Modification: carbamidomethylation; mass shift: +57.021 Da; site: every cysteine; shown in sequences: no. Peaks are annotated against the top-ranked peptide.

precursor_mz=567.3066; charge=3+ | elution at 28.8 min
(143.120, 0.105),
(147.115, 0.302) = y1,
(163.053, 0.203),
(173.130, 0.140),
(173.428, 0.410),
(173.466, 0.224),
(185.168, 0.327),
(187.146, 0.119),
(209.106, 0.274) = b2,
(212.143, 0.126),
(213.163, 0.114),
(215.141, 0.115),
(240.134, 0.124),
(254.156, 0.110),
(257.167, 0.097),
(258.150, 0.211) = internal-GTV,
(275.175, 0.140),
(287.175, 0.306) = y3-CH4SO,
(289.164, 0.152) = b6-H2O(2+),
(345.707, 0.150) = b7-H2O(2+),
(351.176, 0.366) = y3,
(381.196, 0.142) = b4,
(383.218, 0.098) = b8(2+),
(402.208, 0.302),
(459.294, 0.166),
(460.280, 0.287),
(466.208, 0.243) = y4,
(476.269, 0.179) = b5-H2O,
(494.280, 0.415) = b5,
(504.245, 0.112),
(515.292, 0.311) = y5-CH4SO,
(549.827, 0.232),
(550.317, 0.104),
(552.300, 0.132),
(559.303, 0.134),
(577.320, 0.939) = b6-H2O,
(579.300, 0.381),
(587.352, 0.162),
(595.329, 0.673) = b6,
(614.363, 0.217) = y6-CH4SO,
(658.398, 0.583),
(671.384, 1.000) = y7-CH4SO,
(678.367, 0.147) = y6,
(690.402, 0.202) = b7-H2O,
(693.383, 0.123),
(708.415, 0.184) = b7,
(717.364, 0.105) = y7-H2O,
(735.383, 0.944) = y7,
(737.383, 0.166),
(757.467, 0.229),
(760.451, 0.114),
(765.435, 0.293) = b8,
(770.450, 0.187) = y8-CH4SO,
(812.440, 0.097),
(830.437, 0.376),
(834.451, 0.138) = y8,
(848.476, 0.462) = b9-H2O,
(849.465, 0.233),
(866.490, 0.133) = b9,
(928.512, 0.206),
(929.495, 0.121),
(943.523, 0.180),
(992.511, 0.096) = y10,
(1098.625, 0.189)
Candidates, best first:
* HAATLTLGTVGVLDGM(+15.99)K (0.50)
* HAATLTLGTVGVIDGM(+15.99)K (0.50)

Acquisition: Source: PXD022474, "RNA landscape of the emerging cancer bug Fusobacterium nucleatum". Sample origin: Fusobacterium nucleatum subsp. nucleatum ATCC 23726. Proteolysis was carried out with trypsin. MS/MS on Orbitrap Fusion, fragmentation by HCD.